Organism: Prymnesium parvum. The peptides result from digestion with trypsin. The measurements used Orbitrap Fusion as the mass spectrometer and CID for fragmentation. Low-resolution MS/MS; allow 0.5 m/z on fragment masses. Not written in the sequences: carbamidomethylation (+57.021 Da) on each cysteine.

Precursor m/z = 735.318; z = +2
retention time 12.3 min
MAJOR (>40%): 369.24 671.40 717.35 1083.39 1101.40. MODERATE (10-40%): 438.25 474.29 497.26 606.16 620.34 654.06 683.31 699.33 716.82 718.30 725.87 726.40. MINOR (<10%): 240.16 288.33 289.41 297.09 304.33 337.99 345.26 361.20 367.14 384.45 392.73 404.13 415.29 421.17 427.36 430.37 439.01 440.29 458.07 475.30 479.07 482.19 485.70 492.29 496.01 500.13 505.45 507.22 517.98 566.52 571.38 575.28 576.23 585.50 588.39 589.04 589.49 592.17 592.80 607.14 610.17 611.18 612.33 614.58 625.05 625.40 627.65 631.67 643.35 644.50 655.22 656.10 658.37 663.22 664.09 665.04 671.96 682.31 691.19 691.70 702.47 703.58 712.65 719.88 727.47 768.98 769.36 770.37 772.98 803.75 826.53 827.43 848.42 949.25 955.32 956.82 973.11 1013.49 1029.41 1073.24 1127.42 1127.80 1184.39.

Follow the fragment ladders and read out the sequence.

Precursor m/z = 735.318, charge = 2+, neutral mass = 1468.621 Da.

Beginning at water plus a proton (19.018), read the y ions from the C-terminus:
y? 369.24: +350.22 = a gap, left open
y? 440.29: +71.05 = A
y? 497.26: +56.97 = G
y? 683.31: +186.05 = a gap (could be W, or A + D, or E + G, or S + V, in either order)
y? 770.37: +87.06 = S
y? 827.43: +57.06 = G
y? 1013.49: +186.06 = a gap (could be W, or A + D, or E + G, or S + V, in either order)
Intact peptide (MH+) less the final y ion: 456.14 = a gap, left open

The b ions, taken from the N-terminus, build up from a proton (1.007):
b? 643.35: +642.34 = a gap, left open
b? 1101.40: +458.05 = a gap, left open
The last b ion falls 350.22 short of MH+ minus water, which corresponds to a gap, left open

Putting the steps together: [456.14 Da][186.06 Da]GS[186.05 Da]GA[350.22 Da]. This is not a full sequence.

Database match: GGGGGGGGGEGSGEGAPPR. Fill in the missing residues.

GGGGGGGG weighs 456.172, for the gap of 456.14.
GE weighs 186.064, for the gap of 186.06.
GE weighs 186.064, for the gap of 186.05.
PPR weighs 350.207, for the gap of 350.22.
The peptide's calculated mass is 1468.629 Da.

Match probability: 0.99
Interpreted peaks: 369.24 -> y3, 440.29 -> y4, 497.26 -> y5, 683.31 -> y7, 770.37 -> y8, 827.43 -> y9, 1013.49 -> y11, 643.35 -> b10, 1101.40 -> b16, 682.31 -> b11-18, 769.36 -> b12-18, 955.32 -> b14-18, 1083.39 -> b16-18, 726.40 -> precursor-18^2+, 644.50 -> b10 13C